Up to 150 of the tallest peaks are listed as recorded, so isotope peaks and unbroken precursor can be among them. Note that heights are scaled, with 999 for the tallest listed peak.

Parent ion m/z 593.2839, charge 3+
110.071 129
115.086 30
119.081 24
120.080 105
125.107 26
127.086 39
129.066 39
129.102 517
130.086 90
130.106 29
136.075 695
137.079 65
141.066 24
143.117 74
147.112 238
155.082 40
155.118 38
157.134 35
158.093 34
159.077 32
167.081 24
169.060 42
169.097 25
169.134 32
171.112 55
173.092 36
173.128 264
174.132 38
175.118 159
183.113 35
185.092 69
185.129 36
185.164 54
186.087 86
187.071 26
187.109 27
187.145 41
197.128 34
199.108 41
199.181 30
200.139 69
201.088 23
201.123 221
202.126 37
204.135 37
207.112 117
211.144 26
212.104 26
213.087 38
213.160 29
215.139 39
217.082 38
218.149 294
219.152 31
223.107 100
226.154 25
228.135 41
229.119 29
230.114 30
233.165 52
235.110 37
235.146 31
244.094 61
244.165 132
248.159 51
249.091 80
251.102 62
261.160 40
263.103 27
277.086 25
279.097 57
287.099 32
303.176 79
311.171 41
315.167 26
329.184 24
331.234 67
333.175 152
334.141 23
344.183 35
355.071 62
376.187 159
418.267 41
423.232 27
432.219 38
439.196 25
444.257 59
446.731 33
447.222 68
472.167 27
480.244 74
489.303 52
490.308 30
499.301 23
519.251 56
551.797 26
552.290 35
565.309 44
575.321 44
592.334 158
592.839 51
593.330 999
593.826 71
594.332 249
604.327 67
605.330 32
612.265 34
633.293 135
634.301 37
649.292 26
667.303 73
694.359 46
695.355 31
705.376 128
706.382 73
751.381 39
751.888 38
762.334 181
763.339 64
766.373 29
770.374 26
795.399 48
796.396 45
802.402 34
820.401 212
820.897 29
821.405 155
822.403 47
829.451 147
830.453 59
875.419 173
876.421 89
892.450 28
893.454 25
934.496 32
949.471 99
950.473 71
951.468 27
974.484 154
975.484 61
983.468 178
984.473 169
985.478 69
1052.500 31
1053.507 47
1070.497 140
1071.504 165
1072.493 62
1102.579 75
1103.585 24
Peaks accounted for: 762.334 -> y7, 875.419 -> y8, 175.118 -> y1, 974.484 -> y9, 633.293 -> y6, 876.421 -> y8 iso1, 249.091 -> a2, 303.176 -> y3, 1102.579 -> y10, 763.339 -> y7 iso1, 975.484 -> y9 iso1, 519.251 -> y5, 751.381 -> y14^2+, 432.219 -> y4, 751.888 -> y14^2+ iso1, 213.087 -> b2-CH4SO, 634.301 -> y6 iso1, 158.093 -> y1-NH3, 551.797 -> y10^2+, 277.086 -> b2, 1103.585 -> y10 iso1
ID: M[+15.9949]EGDNIKVIENSEGAR
Match probability: 90%
Theoretical neutral mass: 1776.8312 Da
Mass error: -0.8 ppm
Cleavages seen: 10 of 15
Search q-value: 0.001

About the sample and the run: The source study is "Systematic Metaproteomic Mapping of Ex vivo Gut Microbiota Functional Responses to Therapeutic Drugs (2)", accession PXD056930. Sample details: organism: human gut metagenome; material: feces (ex vivo cultured gut microbiota). Protein cleavage by trypsin. Note that the data were acquired on Orbitrap Exploris 480 with HCD fragmentation.